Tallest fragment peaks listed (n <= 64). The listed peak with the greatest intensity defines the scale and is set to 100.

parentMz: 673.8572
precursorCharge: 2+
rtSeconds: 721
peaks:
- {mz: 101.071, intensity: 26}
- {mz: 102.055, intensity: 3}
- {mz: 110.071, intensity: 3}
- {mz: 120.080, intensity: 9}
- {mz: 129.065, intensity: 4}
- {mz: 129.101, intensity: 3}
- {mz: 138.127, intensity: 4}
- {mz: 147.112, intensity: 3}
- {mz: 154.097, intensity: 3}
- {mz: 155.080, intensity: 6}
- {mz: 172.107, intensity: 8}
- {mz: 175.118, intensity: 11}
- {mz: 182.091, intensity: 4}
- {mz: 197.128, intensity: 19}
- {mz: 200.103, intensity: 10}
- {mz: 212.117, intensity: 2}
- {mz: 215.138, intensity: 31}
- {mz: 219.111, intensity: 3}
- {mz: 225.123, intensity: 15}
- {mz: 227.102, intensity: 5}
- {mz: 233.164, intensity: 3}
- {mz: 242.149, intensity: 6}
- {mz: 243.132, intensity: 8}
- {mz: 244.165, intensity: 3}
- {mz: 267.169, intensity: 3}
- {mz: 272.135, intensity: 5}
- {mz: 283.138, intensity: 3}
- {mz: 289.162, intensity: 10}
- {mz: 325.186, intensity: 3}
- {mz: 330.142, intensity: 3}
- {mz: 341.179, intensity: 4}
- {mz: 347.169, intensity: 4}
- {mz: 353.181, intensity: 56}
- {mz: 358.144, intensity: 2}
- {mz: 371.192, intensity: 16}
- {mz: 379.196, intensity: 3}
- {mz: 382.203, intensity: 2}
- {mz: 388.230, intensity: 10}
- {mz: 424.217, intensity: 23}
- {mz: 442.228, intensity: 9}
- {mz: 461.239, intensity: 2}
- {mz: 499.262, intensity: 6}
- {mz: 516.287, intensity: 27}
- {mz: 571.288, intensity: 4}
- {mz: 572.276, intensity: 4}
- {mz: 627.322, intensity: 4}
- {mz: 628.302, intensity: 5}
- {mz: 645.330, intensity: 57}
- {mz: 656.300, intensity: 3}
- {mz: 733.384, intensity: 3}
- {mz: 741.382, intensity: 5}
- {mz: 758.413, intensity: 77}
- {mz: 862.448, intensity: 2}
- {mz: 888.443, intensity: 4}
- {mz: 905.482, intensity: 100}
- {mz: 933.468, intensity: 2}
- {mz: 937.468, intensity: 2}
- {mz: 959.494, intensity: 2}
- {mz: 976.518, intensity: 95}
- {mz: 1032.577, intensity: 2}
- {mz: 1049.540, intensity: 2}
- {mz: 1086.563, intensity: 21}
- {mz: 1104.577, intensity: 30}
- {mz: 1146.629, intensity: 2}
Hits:
  ELQAFLEQVNR (confidence 99%)
PTMs: none
Precursor error: +0.6 ppm
Backbone bonds with an ion: 9 of 10
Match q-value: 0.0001
Precursor neutral mass: 1345.700 Da
Order not fixed by the main ion series: E1-L2
Interpreted peaks: 175.118 [y1], 289.162 [y2], 388.230 [y3], 516.287 [y4], 645.330 [y5], 758.413 [y6], 905.482 [y7], 976.518 [y8], 1104.577 [y9], 243.132 [b2], 371.192 [b3], 442.228 [b4], 272.135 [y2-NH3], 499.262 [y4-NH3], 627.322 [y5-H2O], 628.302 [y5-NH3], 741.382 [y6-NH3], 1086.563 [y9-H2O], 225.123 [b2-H2O], 353.181 [b3-H2O], 424.217 [b4-H2O], 571.288 [b5-H2O], 102.055 [a1], 215.138 [a2], 172.107 [QA-CO internal], 200.103 [QA internal], 219.111 [AF internal], 242.149 [LQ internal], 347.169 [QAF internal], 461.239 [AFLE internal], 101.071 [imm Q], 120.080 [imm F]

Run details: Cleaved with trypsin. What were the spectra measured on? Orbitrap Fusion Lumos.